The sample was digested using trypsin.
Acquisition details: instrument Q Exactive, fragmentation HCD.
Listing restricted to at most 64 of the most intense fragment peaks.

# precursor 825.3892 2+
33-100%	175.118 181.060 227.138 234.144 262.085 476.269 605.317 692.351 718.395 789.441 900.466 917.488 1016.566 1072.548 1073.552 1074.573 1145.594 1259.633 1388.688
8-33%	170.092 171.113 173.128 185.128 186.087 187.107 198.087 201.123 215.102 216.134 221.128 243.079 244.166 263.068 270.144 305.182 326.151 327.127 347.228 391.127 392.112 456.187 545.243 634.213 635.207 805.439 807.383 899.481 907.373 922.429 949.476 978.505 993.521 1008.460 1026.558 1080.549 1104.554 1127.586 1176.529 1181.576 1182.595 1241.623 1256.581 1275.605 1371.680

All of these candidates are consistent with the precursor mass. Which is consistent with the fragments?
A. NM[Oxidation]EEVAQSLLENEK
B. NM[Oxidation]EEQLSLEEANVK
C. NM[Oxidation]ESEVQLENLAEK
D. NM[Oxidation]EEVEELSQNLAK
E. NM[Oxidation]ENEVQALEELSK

E, i.e. NM[Oxidation]ENEVQALEELSK. Matched b and y ions: 4 for A, 4 for B, 4 for C, 4 for D and 14 for E.

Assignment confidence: 99%
Identified fragments:
173.128,internal LS-CO
185.128,internal AL
198.087,b2-CH4SO
201.123,internal LS
216.134,y2-H2O
234.144,y2
262.085,b2
327.127,b3-CH4SO
347.228,y3
391.127,b3
476.269,y4
605.317,y5
634.213,b5
718.395,y6
789.441,y7
899.481,y8-H2O
900.466,y8-NH3
917.488,y8
1016.566,y9
1127.586,y10-H2O
1145.594,y10
1241.623,y11-H2O
1259.633,y11
1388.688,y12